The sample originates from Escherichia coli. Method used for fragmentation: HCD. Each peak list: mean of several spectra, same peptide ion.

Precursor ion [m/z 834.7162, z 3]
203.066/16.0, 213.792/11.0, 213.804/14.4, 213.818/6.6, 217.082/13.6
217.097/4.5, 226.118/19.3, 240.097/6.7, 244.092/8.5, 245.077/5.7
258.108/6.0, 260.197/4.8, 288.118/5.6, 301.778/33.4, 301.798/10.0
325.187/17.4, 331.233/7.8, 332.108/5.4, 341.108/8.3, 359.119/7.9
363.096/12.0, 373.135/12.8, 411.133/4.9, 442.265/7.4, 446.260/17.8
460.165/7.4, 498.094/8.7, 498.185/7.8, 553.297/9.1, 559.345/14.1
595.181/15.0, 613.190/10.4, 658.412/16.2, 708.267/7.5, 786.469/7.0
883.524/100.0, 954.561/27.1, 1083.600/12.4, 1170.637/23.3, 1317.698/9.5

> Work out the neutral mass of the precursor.
2501.127 Da; that is (m/z − 1.00728) times 3.

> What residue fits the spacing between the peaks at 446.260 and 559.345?
They sit 113.085 apart, and that matches leucine or isoleucine (L/I) (residue mass 113.084).

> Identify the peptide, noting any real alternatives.
SDC(cam)SYLSDEQFSEAPQVIDALK, secure

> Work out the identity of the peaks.
883.524 (y8) | 954.561 (y9) | 1170.637 (y11) | 226.118 (int(PQ)) | 446.260 (y4) | 325.187 (int(PQV)) | 658.412 (y6) | 203.066 (b2) | 595.181 (b5-H2O) | 559.345 (y5) | 217.082 (int(SE)) | 373.135 (int(DEQ)) | 1083.600 (y10) | 363.096 (b3) | 613.190 (b5) | 1317.698 (y12) | 553.297 (int(PQVID)) | 331.233 (y3) | 708.267 (b6-H2O) | 442.265 (y8 2+) | 460.165 (int(SDEQ)) | 786.469 (y7) | 240.097 (int(EQ-H2O)) | 258.108 (int(EQ)) | 245.077 (int(DE)) | 288.118 (int(SEA)) | 332.108 (int(SDE)) | 411.133 (int(C(cam)SY)) | 260.197 (y2)

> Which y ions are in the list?
y2, y3, y4, y5, y6, y7, y8, y9, y10, y11 and y12.

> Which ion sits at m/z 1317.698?
m/z 1317.698 is due to y12, that is, the last 12 residues (FSEAPQVIDALK), charge 1+.

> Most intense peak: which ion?
The peak at m/z 883.524 is the ion y8, which here means the last 8 residues (PQVIDALK), charge 1+.

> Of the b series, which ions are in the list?
b2, b3 and b5.